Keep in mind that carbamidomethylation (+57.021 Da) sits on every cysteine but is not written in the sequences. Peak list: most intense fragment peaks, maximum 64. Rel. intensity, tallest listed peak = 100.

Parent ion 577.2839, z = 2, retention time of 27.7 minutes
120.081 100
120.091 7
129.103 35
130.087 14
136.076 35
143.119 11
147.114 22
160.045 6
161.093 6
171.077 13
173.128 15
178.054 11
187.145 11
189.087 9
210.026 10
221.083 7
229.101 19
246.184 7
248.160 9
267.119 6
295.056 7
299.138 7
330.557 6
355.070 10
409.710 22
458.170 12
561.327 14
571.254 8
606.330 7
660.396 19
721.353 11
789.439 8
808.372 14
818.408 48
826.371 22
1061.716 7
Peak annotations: 120.081 imm F; 129.103 y1-H2O; 130.087 y1-NH3; 147.114 y1; 161.093 a2; 171.077 b2-H2O; 189.087 b2; 248.160 y2; 409.710 y7^2; 458.170 internal-PDMN; 571.254 internal-PDMNI; 606.330 y5; 721.353 y6; 818.408 y7
Rank 1: STFPDMNITK
ID confidence: very strong, 99%
PTMs: none; Molecular formula: C50H80N12O17S; Precursor error: +4.1 ppm; Explained intensity: 55%; Backbone bonds with an ion: 6 of 9; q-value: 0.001

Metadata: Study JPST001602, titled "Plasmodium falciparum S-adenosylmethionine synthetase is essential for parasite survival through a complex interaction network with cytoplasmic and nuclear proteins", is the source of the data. Experimental condition: organism: Plasmodium falciparum; strain: NF54; extract: streptavidin pull-down of biotinylated proteins; method: nanoLC-MS/MS Orbitrap Exploris 480 DDA positive mode. Protease: trypsin. The data were collected using HCD fragmentation.